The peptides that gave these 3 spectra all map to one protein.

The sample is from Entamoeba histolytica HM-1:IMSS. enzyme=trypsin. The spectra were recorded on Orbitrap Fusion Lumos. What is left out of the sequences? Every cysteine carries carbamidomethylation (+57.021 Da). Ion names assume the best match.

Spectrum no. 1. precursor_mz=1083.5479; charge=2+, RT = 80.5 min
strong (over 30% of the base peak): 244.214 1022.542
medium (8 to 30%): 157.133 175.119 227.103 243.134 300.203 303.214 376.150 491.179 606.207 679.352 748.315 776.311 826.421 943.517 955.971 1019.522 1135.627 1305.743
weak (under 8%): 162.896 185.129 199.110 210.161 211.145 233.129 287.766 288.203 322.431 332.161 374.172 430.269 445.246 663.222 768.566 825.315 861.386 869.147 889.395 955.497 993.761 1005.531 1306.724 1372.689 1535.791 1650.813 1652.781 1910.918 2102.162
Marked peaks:
| m/z | ion |
|---|---|
| 1022.542 | y9 |
| 303.214 | y2 |
| 1135.627 | y10 |
| 955.971 | y17++ |
| 826.421 | y7 |
| 376.150 | internal PYD |
| 491.179 | internal PYDD |
| 606.207 | internal PYDDD |
| 175.119 | y1 |
| 1305.743 | y12 |
| 157.133 | a2 |
| 679.352 | y6 |
| 1535.791 | y14 |
| 1650.813 | y15 |
| 185.129 | b2 |
| 1910.918 | y17 |
| 663.222 | internal PYDDDG |
| 211.145 | internal IP |
| 332.161 | internal APY |
| 445.246 | internal LAPY |
Likeliest peptide: ALAPYDDDGLIPVFGFGDKR
Assignment confidence: 99%

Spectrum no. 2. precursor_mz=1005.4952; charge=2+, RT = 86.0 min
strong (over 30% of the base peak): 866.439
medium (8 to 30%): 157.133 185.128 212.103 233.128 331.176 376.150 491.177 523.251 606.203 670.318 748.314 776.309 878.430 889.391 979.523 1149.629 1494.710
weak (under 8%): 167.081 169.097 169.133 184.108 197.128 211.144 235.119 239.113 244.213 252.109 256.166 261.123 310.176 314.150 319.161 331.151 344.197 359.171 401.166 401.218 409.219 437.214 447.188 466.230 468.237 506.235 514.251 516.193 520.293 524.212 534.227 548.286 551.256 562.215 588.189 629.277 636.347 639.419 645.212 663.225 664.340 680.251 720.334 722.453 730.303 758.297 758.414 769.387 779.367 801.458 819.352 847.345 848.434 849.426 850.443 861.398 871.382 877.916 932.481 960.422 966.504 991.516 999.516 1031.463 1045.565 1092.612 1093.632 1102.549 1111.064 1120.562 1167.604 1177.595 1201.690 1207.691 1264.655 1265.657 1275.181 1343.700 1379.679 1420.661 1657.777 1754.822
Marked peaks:
| m/z | ion |
|---|---|
| 866.439 | y8 |
| 670.318 | y6 |
| 185.128 | b2 |
| 233.128 | internal PY-CO |
| 523.251 | y5 |
| 979.523 | y9 |
| 376.150 | internal PYD |
| 491.177 | internal PYDD |
| 157.133 | a2 |
| 606.203 | internal PYDDD |
| 1149.629 | y11 |
| 1494.710 | y14 |
| 261.123 | internal PY |
| 319.161 | y3 |
| 1265.657 | y12 13C |
| 1264.655 | y12 |
| 466.230 | y4 |
| 1379.679 | y13 |
| 1657.777 | y15 |
| 877.916 | y16++ |
| 1754.822 | y16 |
| 256.166 | b3 |
| 169.097 | internal AP |
| 663.225 | internal PYDDDG |
| 848.434 | y8-H2O |
| 1092.612 | y10 |
| 769.387 | y7 |
| 401.218 | internal PVFG |
| 447.188 | internal APYD |
| 401.166 | internal DDGL |
| 169.133 | internal PV-CO |
| 548.286 | internal PVFGF |
| 197.128 | internal PV |
| 344.197 | internal PVF |
| 1031.463 | b10 |
| 211.144 | internal IP |
Likeliest peptide: ALAPYDDDGLIPVFGFGDK
Assignment confidence: 99%

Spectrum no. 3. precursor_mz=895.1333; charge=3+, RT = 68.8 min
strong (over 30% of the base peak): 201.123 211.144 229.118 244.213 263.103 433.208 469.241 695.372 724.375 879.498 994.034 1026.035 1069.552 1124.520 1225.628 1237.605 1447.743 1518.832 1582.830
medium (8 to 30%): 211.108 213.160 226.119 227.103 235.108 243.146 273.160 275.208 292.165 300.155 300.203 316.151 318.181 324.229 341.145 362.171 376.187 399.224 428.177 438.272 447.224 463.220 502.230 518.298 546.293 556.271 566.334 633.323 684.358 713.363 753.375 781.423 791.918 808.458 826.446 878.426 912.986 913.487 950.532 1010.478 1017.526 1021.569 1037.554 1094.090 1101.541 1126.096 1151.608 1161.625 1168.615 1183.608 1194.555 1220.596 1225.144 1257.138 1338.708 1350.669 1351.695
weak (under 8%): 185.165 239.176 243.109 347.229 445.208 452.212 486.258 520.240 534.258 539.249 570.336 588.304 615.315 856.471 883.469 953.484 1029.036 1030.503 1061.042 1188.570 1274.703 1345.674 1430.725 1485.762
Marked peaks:
| m/z | ion |
|---|---|
| 1026.035 | y18++ |
| 1582.830 | y14 |
| 433.208 | b4 |
| 1069.552 | y19++ |
| 994.034 | y18-CH4SO++ |
| 1518.832 | y14-CH4SO |
| 1225.628 | y11 |
| 469.241 | internal PENK |
| 879.498 | y7 |
| 695.372 | y5 |
| 950.532 | y8 |
| 1021.569 | y9 |
| 376.187 | internal FDL |
| 1037.554 | y19-CH4SO++ |
| 341.145 | internal PEN |
| 808.458 | y6 |
| 1183.608 | y21++ |
| 438.272 | y3 |
| 546.293 | b5 |
| 633.323 | b6 |
| 1161.625 | y11-CH4SO |
| 275.208 | y2 |
| 1257.138 | y22++ |
| 463.220 | internal FDLS |
| 362.171 | internal VFD |
| 518.298 | a5 |
| 566.334 | y4 |
| 791.918 | y14++ |
| 1126.096 | y20++ |
| 318.181 | b3 |
| 1017.526 | y18-NH3++ |
| 1225.144 | y22-CH4SO++ |
| 912.986 | y16++ |
| 1151.608 | y21-CH4SO++ |
| 1338.708 | y12 |
| 713.363 | internal PENKPF |
| 428.177 | internal SPEN |
| 1094.090 | y20-CH4SO++ |
| 316.151 | internal DLS |
| 615.315 | b6-H2O |
| 534.258 | internal IEQY |
| 1345.674 | b12 |
| 1061.042 | y19-NH3++ |
| 1274.703 | y12-CH4SO |
Likeliest peptide: AVFDLSPENKPFLGM(ox)AAAIEQYKK
Assignment confidence: 99%
Another precursor seems to contribute: EVIPLINEQNYESIK (2+, m/z 894.97): b2 229.118, y3 347.229, y6 753.375, y8 1010.478, y9 1124.520, y10 1237.605, y12 1447.743

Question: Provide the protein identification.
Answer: Copine, putative (EHI_163260, C4MBJ7).

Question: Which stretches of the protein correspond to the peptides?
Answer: ALAPYDDDGLIPVFGFGDK (83-101), ALAPYDDDGLIPVFGFGDKR (83-102), AVFDLSPENKPFLGMAAAIEQYKK (107-130).

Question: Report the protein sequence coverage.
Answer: 44 of the 262 residues, or 17%.